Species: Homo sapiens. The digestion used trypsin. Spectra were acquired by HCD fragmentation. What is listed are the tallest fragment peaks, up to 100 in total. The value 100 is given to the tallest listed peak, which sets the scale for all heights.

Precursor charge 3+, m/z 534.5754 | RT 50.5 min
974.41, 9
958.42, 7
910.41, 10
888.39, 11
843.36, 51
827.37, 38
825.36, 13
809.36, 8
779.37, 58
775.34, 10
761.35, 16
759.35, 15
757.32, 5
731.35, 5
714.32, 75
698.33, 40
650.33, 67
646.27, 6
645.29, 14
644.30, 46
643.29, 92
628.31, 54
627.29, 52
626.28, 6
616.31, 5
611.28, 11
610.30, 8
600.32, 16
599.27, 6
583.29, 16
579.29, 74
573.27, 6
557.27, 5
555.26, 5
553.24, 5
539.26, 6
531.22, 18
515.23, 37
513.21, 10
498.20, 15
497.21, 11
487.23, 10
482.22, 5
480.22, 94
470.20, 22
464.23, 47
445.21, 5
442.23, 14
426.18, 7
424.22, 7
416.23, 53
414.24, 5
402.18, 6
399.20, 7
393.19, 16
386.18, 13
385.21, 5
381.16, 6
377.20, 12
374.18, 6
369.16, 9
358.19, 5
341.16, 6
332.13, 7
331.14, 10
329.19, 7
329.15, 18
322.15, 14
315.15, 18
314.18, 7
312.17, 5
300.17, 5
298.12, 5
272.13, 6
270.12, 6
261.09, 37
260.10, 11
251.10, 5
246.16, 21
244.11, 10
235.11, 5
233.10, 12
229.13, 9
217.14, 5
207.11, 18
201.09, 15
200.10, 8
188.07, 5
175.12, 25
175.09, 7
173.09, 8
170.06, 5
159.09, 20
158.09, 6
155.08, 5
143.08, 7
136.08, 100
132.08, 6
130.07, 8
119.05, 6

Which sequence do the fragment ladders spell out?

Neutral mass 1600.704 Da (precursor m/z 534.5754, 3+).

Take water plus a proton (19.018) as the start and read the y series from the C-terminus:
y1 175.12: +156.10 = R
y2 246.16: +71.04 = A
y3 393.19: +147.03 = M(+15.99)
y4 480.22: +87.03 = S
y5 643.29: +163.07 = Y
y6 714.32: +71.03 = A
y7 843.36: +129.04 = E
y8 974.41: +131.05 = M
The gap from the last y ion to the whole peptide (MH+) is 627.30, which corresponds to unidentified residues

Here is the b series, read from the N-terminus and starting from a proton (1.007):
b2 244.11: +243.10 = a gap that fits D + K, or D + Q, or E + N, or G + W (order open)
b3 315.15: +71.04 = A
b4 386.18: +71.03 = A
b5 515.23: +129.05 = E
b6 628.31: +113.08 = L/I
b7 759.35: +131.04 = M
b8 888.39: +129.04 = E

The steps fix [243.10]AAELMEAYSM(+15.99)AR, where a mass stands for residues that they leave open. Mass does not tell L from I, so L stands for either.

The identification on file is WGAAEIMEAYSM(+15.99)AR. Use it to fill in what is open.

WG accounts for the 243.10 gap (calc. 243.101).
Its calculated mass is 1600.701 Da, and the precursor gives 1600.704.

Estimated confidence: 98%
Ion assignments: Imm-Y (136.08), internal-AA (143.08), y1-NH3 (158.09), Imm-W (159.09), internal-AE-CO (173.09), y1 (175.12), internal-GAA (200.10), internal-AE (201.09), internal-AY-CO (207.11), y2-NH3 (229.13), internal-ME-CO (233.10), internal-AY (235.11), b2 (244.11), y2 (246.16), internal-YS (251.10), internal-ME (261.09), internal-AAE (272.13), b3 (315.15), y5^2 (322.15), internal-GAAE (329.15), y3-CH4SO (329.19), internal-MEA (332.13), a4 (358.19), internal-EIM (374.18), internal-AAEI (385.21), b4 (386.18), y3 (393.19), y4-CH4SO (416.23), internal-AEIM (445.21), y4 (480.22), a5 (487.23), b5-H2O (497.21), b5 (515.23), y5-CH4SO (579.29), a6 (600.32), b6-H2O (610.30), b6 (628.31), y5 (643.29), y6-CH4SO (650.33), y6 (714.32), a7 (731.35), b7 (759.35), y7-CH4SO (779.37), y7-H2O (825.36), y7 (843.36), b8 (888.39), y8-CH4SO (910.41), y8 (974.41)